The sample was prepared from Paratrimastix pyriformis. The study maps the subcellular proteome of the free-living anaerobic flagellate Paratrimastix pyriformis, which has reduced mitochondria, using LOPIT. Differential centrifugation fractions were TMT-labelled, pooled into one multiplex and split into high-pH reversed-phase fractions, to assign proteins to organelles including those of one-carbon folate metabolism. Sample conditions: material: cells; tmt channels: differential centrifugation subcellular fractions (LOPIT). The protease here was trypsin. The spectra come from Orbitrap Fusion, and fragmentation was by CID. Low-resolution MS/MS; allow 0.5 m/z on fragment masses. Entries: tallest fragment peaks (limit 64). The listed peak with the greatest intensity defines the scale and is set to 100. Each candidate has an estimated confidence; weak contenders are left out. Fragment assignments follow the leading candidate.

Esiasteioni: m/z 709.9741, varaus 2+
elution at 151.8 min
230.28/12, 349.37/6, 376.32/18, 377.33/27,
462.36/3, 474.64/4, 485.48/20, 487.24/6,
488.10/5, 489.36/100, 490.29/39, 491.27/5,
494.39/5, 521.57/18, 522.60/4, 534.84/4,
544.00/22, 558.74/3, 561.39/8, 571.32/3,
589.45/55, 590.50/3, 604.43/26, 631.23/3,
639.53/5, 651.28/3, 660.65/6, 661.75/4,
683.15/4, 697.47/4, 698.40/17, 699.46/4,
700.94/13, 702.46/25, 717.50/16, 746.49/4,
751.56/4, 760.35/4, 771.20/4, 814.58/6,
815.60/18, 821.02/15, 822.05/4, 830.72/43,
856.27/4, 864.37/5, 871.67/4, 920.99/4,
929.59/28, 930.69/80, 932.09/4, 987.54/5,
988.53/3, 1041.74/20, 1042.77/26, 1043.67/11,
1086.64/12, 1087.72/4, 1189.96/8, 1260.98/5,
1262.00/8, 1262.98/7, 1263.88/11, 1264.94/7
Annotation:
376.32 y1
489.36 y2
604.43 y3
717.50 y4
830.72 y5
929.59 y6
1042.77 y7
377.33 b1
589.45 b3
702.46 b4
815.60 b5
930.69 b6
571.32 b3-18
349.37 a1
462.36 a2
561.39 a3
700.94 p-18^2
590.50 b3 isotope
Best candidate: (tmt)-FLVIIDLK(tmt)
Certainty: 99%
PTMs: a TMT 6/10/11-plex tag on the N-terminus and a TMT 6/10/11-plex tag on K8 | Formula: C64[13C]8H121N11[15N]2O15 | Precursor mass error: +1.6 ppm | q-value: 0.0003 | Taxon: Paratrimastix pyriformis | Order taken from the database: none